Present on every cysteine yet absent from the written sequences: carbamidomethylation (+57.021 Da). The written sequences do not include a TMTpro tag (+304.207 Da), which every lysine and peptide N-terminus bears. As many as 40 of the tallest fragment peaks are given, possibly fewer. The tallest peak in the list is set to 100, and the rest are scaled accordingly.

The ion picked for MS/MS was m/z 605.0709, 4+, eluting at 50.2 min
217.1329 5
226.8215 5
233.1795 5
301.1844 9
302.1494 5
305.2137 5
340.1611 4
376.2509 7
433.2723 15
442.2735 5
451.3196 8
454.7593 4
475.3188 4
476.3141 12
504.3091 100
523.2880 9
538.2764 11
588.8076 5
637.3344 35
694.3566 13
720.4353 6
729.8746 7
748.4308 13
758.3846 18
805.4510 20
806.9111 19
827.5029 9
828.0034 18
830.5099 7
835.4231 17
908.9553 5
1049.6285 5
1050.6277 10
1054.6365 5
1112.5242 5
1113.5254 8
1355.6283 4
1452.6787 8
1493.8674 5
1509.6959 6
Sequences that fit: {"AGAPFGPGANPMHGRDQ[+0.9840]K": 0.95}
Matched intensity: 74% | Neutral mass: 2416.254 Da
Matched peaks:
PFG internal: 302.1494
whole tag: 305.2137
PGAN internal: 340.1611
b1: 376.2509
b2: 433.2723
y1: 451.3196
y5^2: 454.7593
a3: 476.3141
b3: 504.3091
y6^2: 523.2880
y12^3: 538.2764
y7^2: 588.8076
y8^2: 637.3344
y9^2: 694.3566
a5: 720.4353
y10^2: 729.8746
b5: 748.4308
y11^2: 758.3846
b6: 805.4510
y12^2: 806.9111
y13^2: 835.4231
y14^2: 908.9553

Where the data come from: The protease here was trypsin. Spectrometer: Orbitrap Fusion Lumos.